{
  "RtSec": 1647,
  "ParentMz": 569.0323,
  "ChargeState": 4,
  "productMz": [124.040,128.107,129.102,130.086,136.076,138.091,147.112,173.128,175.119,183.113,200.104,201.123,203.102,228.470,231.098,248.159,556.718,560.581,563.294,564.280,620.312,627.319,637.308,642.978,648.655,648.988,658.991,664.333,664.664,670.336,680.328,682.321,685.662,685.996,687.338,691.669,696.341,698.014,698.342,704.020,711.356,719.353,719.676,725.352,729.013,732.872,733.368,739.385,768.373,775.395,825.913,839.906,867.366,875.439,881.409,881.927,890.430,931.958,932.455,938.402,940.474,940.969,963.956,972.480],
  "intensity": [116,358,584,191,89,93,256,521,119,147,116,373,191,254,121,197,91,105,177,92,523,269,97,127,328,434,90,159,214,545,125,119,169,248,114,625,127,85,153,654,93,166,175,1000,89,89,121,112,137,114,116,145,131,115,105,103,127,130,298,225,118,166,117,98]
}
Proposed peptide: VTEGQQERLERQHWTM[Oxidation]TK
Probability: 0.90
Competing matches: none
Chemical formula: C95H153N31O32S
Theoretical neutral mass: 2272.1019 Da
Precursor mass error: -0.8 ppm
Intensity explained: 42%
Species: Homo sapiens
Order taken from the database: G4-H13, W14-M16
Identified fragments: 147.112 y1, 248.159 y2, 682.321 y5, 972.480 y15(2+), 648.655 y15(3+), 691.669 y16(3+), 725.352 y17(3+), 201.123 b2, 129.102 y1-H2O, 130.086 y1-NH3, 664.333 y10-H2O(2+), 940.474 y15-CH4SO(2+), 963.956 y15-NH3(2+), 183.113 b2-H2O, 719.353 b12-NH3(2+), 173.128 a2, 648.988 y15(3+) isotope, 940.969 y15-CH4SO(2+) isotope

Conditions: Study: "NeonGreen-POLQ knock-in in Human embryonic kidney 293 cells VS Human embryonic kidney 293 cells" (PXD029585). Sample: Homo sapiens. Recorded for this sample: strain: HEK-293T; material: nuclear extract; extract: mNeonGreen-Trap immunoprecipitation. The proteins underwent trypsin digestion. Setup: Orbitrap Exploris 480, HCD.